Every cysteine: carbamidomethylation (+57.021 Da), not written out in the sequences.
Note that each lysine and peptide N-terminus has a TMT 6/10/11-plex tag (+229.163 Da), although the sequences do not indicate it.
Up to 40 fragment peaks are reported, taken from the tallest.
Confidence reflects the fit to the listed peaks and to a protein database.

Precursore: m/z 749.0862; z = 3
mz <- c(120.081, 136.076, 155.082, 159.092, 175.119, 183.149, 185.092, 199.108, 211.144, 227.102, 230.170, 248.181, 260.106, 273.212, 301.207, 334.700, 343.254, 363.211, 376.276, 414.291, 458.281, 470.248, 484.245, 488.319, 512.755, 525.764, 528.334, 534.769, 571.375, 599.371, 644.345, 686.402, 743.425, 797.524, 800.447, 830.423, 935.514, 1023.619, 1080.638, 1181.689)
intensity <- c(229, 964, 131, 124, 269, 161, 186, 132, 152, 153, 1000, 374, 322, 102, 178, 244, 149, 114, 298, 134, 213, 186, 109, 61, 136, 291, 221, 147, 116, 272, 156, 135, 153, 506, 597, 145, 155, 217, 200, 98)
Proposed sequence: ALGGASGGYTTGPEPLVSLLR (confident)
Formula: C97[13C]4H166N25[15N]O31 | Calculated monoisotopic mass: 2244.2317 Da | Precursor error: +2.3 ppm | Cleavages seen: 13 of 20 | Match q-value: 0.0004 | Source protein: 2-amino-3-ketobutyrate coenzyme A ligase, mitochondrial (Gcat, O88986) | Position in protein: 263-283 | Protein's organism: Mus musculus | Observed mass: 2244.237 Da | Order not fixed by the main ion series: Y9-T10, P13-E14, P15-V17, S18-L20
Fragment ions:
- Imm-Y, 136.076
- int. GP, 155.082
- y1, 175.119
- int. PL-CO, 183.149
- int. PE-CO, 199.108
- int. PL, 211.144
- int. PE, 227.102
- tag ion, 230.170
- a1, 273.212
- b1, 301.207
- b2, 414.291
- y4, 488.319
- b4, 528.334
- a5, 571.375
- b5, 599.371
- b6, 686.402
- b7, 743.425
- y7, 797.524
- b8, 800.447
- y9, 1023.619
- y10, 1080.638
- y11, 1181.689

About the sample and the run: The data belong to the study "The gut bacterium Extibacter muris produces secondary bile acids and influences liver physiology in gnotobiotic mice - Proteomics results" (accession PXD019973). Sample from Mus musculus. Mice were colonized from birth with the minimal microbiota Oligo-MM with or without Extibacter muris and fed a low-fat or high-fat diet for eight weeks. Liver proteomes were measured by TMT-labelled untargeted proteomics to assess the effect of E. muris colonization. Sample conditions: material: liver. The proteins were cleaved with trypsin. For these measurements the instrument was Q Exactive HF.